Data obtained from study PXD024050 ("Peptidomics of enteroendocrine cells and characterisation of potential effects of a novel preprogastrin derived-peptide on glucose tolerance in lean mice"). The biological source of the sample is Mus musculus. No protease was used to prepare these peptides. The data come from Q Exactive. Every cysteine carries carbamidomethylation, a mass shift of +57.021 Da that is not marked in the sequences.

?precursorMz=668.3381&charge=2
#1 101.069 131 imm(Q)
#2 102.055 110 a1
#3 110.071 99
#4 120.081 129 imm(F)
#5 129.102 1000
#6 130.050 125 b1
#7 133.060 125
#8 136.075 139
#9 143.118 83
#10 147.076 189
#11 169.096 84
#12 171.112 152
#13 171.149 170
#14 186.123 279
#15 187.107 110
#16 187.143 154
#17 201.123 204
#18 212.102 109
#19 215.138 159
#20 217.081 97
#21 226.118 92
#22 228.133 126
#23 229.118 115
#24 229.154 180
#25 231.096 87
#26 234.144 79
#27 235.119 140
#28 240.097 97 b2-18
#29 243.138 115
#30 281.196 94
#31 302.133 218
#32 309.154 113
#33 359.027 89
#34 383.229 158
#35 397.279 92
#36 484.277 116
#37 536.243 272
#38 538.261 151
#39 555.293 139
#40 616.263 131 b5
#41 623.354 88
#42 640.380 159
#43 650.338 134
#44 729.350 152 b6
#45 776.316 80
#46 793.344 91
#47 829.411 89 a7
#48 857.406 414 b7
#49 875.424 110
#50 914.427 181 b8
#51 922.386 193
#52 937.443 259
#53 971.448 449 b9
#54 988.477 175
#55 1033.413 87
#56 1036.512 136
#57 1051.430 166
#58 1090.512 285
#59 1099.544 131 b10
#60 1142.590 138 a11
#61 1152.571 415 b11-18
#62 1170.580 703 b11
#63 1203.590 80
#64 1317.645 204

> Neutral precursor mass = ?
1334.662 Da, which is the difference m/z − 1.00728 multiplied by 2.

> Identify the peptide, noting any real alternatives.
* (ac)-SQSRDLQGGKAF | 99%